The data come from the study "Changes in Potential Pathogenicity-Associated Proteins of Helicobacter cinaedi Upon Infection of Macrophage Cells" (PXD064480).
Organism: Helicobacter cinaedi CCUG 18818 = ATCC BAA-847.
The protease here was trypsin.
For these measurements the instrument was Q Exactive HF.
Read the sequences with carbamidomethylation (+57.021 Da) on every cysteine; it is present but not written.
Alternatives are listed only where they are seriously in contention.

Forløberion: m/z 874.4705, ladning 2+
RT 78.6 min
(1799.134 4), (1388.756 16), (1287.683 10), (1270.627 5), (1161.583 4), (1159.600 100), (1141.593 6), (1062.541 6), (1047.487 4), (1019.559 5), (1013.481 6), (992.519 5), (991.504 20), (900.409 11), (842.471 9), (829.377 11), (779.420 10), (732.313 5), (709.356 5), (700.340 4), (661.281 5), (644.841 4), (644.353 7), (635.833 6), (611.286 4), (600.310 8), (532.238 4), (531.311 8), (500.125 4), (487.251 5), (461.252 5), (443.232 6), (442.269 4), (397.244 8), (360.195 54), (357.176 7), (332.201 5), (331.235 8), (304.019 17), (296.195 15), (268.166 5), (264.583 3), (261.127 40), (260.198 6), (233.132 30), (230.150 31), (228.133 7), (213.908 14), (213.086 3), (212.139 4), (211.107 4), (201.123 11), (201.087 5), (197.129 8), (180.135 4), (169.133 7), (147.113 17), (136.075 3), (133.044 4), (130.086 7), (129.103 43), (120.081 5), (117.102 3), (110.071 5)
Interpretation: M[Oxidation]LVTKPAPDFTAEAIK
Confidence: very strong
Modifications: oxidation on M1
Calculated monoisotopic mass: 1746.9226 Da
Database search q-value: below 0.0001
Protein's organism: Helicobacter cinaedi
Precursor neutral mass: 1746.926 Da
Order taken from the database: M1-L2, P8-D9, F10-T11
Assignments:
ion	m/z
imm(F)	120.081
y1-H2O+	129.103
y1-NH3+	130.086
y1+	147.113
b2-CH4SO+	197.129
internal AE	201.087
internal VT	201.123
internal TK-H2O	212.139
internal PD	213.086
internal TK	230.150
a2+	233.132
y2+	260.198
b2+	261.127
b3-CH4SO+	296.195
y3+	331.235
a3+	332.201
b3+	360.195
b4-CH4SO+	397.244
y4-H2O+	442.269
b4-H2O+	443.232
b4+	461.252
y9-H2O++	487.251
y5+	531.311
internal PDFTA	532.238
b11-H2O++	600.310
b12-H2O++	635.833
y12++	644.353
b12++	644.841
internal PDFTAE	661.281
b13-H2O++	700.340
b13++	709.356
y7+	779.420
precursor-CH4SO++	842.471
y9+	991.504
y10+	1062.541
y11-H2O+	1141.593
y11+	1159.600
b12-H2O+	1270.627
y12+	1287.683
y13+	1388.756